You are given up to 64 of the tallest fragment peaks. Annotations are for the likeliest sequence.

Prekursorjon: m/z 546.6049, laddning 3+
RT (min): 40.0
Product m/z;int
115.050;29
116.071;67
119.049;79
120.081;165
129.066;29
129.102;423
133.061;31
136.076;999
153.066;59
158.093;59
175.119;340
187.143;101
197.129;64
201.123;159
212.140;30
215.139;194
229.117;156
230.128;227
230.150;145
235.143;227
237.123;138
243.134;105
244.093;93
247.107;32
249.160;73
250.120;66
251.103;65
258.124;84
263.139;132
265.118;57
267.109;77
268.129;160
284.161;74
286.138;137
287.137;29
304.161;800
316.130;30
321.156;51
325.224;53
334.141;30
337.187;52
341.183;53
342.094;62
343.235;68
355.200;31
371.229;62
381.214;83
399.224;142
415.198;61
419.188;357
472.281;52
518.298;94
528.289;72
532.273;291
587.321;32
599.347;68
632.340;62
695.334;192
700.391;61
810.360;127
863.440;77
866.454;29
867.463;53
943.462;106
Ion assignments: 175.119 y1 | 304.161 y2 | 419.188 y3 | 532.273 y4 | 695.334 y5 | 810.360 y6 | 230.150 b2 | 343.235 b3 | 472.281 b4 | 700.391 b6 | 943.462 b8 | 158.093 y1-17 | 287.137 y2-17 | 258.124 y4-17^2 | 212.140 b2-18 | 325.224 b3-18 | 201.123 LD-28 internal | 215.139 IE-28 internal | 229.117 LD internal | 243.134 IE internal | 244.093 DQ internal | 371.229 KIE internal | 136.076 Imm-Y
Call: TKIELDQDYIDER (prob. 99%)
Mods: none
Chemical formula: C70H112N18O27
Theoretical neutral mass: 1636.7944 Da
Explained intensity: 56%
Backbone bonds with an ion: 10 of 12
Organism: Escherichia coli
Measured neutral mass: 1636.793 Da

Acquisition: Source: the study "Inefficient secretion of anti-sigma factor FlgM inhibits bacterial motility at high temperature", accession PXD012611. The analysed material came from Escherichia coli. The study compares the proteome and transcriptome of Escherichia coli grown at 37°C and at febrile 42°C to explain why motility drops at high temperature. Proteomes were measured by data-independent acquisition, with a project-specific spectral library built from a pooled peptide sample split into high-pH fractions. Conditions of this sample: run type: fraction series; material: cells; pool: peptides of all growth temperatures (37°C and 42°C); extract: high pH reversed-phase peptide fraction. The sample was digested using trypsin. Spectra from Q Exactive.